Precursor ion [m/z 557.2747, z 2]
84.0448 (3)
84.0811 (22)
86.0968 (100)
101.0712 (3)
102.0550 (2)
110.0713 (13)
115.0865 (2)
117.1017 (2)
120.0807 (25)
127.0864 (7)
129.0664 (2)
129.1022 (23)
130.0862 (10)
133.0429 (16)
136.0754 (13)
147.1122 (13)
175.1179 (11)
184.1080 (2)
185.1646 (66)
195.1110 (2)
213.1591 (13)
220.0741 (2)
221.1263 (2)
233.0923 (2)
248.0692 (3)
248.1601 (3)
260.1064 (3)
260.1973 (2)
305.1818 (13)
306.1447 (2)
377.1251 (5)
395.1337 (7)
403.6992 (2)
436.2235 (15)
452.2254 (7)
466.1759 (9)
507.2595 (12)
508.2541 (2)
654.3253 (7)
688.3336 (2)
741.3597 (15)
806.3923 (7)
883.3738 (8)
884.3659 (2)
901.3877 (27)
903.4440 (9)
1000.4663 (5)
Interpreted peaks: 147.1122: y1, 248.1601: y2, 305.1818: y3, 436.2235: y4, 507.2595: y5, 654.3253: y6, 741.3597: y7, 901.3877: y8, 1000.4663: y9, 213.1591: b2, 129.1022: y1-H2O, 130.0862: y1-NH3, 883.3738: y8-H2O, 884.3659: y8-NH3, 185.1646: a2, 220.0741: int. C[+57.0215]S-CO, 248.0692: int. C[+57.0215]S, 260.1064: int. VC[+57.0215], 306.1447: int. SFA, 466.1759: int. C[+57.0215]SFA, 84.0811: immonium K-NH3, 86.0968: immonium L/I, 120.0807: immonium F, 133.0429: immonium C(cam)
Candidates: {"IVC[+57.0215]SFAMGTK": "99%"}
Modifications: carbamidomethylation on C3 | Formula: C48H80N12O14S2 | Calculated mass: 1112.5358 Da | Stretches of unproven order: none

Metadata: This sample is of Dreissena polymorpha origin. Cleavage enzyme: trypsin. For these measurements the instrument was Q Exactive.